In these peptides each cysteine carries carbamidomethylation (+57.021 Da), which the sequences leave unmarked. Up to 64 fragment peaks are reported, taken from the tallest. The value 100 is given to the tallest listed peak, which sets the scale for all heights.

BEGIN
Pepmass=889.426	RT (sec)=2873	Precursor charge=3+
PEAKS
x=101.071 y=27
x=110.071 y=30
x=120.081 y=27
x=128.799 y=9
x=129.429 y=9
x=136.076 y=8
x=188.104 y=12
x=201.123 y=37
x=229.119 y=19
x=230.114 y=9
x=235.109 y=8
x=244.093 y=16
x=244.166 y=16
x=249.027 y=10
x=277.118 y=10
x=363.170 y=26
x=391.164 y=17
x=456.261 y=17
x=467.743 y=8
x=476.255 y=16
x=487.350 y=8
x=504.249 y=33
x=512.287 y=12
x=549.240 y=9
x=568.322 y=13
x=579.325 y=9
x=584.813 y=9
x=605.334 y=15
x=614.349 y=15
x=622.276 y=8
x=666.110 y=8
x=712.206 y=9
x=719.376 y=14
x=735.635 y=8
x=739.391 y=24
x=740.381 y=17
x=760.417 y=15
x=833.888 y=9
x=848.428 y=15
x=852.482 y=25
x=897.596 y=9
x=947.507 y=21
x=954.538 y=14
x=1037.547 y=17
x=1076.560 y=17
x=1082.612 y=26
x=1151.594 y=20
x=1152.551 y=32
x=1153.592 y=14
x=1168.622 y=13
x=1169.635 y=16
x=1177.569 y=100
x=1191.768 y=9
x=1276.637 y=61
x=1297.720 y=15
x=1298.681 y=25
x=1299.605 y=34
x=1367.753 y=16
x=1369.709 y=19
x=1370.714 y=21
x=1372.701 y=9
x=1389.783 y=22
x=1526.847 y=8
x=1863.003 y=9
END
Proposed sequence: DLARPGEITQ(deam)SQAFDFEFTHVEK (0.25) or DLARPGEITQSQ(deam)AFDFEFTHVEK (0.25) or DLARPGEITQSQAFDFEFTHVEK with an M+1 precursor (0.10)
Neutral mass: 2665.256 Da
Assigned peaks for the first candidate: 101.07 -> Imm-Q, 110.07 -> Imm-H, 120.08 -> Imm-F, 201.12 -> a2, 229.12 -> b2, 456.26 -> b4, 512.29 -> y4, 1152.55 -> b11-NH3

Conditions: This one is from Homo sapiens. The digestion used trypsin. Peptide fragmentation: HCD.